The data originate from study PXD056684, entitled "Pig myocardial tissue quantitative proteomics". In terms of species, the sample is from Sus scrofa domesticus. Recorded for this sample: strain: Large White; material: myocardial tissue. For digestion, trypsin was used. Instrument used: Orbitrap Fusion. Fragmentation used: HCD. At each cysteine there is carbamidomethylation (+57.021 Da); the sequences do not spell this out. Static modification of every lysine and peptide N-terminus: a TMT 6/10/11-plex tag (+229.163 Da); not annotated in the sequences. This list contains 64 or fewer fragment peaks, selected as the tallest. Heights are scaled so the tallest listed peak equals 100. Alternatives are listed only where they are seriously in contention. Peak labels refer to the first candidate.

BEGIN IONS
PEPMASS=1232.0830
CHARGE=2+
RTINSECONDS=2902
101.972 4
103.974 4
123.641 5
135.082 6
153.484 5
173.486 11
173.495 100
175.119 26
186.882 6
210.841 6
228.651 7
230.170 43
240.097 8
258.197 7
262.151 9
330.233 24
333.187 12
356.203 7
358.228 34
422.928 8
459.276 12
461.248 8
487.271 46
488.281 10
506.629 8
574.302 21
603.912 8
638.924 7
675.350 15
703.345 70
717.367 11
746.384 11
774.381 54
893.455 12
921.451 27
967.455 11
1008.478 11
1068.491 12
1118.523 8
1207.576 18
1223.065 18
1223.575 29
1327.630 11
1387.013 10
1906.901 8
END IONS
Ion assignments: 175.12 [y1 +R]; 262.15 [y2 +S]; 333.19 [y3 +A]; 461.25 [y4 +Q]; 717.37 [y6 +QQ]; 967.46 [y8 +SY]; 1327.63 [y12]; 358.23 [b1 +Q]; 487.27 [b2 +E]; 574.30 [b3 +S]; 703.35 [b4 +E]; 774.38 [b5 +A]; 921.45 [b6 +F]; 1008.48 [b7 +S]; 1207.58 [b9 +QA]; 1118.52 [b8-H2O]; 330.23 [a1]; 459.28 [a2]; 675.35 [a4]; 746.38 [a5]; 893.46 [a6]; 1223.07 [parent-H2O++]; 1223.58 [parent-NH3++]; 230.17 [intact tag]
Likeliest peptide: QESEAFSQASTTSYQQQASR - 0.99
Elemental formula: C99[13C]4H160N29[15N]O40
Calculated monoisotopic mass: 2462.1513 Da
Intensity explained: 69%
Backbone bonds with an ion: 15 of 19
Precursor neutral mass: 2462.151 Da
Stretches of unproven order: S10-T12, S13-Y14